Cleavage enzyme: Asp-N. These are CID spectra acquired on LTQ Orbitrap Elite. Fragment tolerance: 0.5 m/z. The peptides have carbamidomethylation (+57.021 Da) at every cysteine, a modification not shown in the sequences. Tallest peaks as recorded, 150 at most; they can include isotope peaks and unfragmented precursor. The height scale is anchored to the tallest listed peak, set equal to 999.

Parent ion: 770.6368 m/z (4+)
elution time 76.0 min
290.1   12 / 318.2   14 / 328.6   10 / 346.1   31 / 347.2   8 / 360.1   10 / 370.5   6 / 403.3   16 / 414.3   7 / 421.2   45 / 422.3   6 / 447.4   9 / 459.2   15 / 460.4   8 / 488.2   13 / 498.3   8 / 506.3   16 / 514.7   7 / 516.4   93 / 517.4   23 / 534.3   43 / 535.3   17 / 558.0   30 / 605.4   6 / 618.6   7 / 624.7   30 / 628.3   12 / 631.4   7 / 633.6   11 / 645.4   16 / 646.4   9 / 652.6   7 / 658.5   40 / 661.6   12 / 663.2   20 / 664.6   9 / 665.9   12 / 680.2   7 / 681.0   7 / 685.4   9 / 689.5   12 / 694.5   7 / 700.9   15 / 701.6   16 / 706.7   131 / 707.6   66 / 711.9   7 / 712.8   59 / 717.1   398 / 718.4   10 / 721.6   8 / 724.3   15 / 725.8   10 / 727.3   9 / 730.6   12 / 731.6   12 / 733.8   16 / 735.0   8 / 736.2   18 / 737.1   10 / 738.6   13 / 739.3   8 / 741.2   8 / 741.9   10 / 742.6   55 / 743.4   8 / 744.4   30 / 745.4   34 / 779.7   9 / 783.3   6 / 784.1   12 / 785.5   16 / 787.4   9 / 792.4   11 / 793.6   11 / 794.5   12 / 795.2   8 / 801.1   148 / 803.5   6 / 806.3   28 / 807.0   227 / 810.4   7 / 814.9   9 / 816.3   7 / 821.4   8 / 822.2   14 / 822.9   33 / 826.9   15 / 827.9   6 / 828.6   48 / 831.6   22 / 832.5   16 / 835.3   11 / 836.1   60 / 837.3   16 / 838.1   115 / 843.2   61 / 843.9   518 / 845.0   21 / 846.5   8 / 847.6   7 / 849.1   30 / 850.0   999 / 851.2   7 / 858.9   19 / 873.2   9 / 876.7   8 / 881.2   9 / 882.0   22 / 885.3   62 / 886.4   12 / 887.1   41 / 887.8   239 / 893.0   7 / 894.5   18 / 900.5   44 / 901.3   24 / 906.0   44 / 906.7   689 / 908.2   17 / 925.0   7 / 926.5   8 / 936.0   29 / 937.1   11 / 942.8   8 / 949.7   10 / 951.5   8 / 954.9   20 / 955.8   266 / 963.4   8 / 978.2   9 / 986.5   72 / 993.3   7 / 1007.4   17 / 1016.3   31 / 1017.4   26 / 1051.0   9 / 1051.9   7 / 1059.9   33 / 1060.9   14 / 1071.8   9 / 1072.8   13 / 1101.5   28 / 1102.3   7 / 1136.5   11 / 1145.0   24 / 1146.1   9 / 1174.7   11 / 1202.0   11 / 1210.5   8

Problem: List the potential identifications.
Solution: DTFGIEEGLM[+15.9949]TTVHATTATQKTVDGPSKK (99%)

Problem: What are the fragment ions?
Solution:
ion	m/z
b3-H2O	346.1
b4	421.2
b4 isotope	422.3
y5	516.4
y5 isotope	517.4
b5	534.3
b5 isotope	535.3
b6	663.2
y20+++	706.7
b15-H2O++	801.1
y8	831.6